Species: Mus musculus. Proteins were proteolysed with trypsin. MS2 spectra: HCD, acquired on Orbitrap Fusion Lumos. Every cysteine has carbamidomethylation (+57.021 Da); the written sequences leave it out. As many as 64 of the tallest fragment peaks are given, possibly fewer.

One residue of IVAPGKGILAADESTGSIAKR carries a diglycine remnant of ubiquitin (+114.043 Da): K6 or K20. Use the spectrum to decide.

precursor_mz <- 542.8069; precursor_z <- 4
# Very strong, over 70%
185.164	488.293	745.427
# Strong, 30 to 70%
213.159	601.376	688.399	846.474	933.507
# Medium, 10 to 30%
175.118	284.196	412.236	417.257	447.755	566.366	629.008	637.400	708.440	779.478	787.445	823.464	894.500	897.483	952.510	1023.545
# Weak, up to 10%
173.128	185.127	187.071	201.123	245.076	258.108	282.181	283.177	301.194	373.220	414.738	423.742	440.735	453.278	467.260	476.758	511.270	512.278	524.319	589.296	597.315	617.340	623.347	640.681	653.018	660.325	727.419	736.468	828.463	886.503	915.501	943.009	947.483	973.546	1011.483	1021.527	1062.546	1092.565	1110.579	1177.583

Site = K20; peptide = IVAPGKGILAADESTGSIAK(gg)R. The signal assigned to y3 at 488.293, y5 at 688.399 and y6 at 745.427 is compatible with K20 and not with K6.

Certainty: very strong, 99%
Fragment ions: y1 at 175.118, y2 at 417.257, y3 at 488.293, y4 at 601.376, y4^2 at 301.194, y5 at 688.399, y6 at 745.427, y6^2 at 373.220, y7 at 846.474, y7^2 at 423.742, y8 at 933.507, y8^2 at 467.260, y9 at 1062.546, y10 at 1177.583, y10^2 at 589.296, y12^2 at 660.325, y18^2 at 943.009, y18^3 at 629.008, b2 at 213.159, b3 at 284.196, b6 at 566.366, b8 at 736.468, y6-H2O at 727.419, y7-H2O at 828.463, y7-H2O^2 at 414.738, y8-H2O at 915.501, a2 at 185.164, internal-SI-CO at 173.128, internal-LA at 185.127, internal-AD at 187.071, internal-SI at 201.123, internal-DE at 245.076, internal-AAD at 258.108, internal-PGK at 283.177, internal-PGKGI at 453.278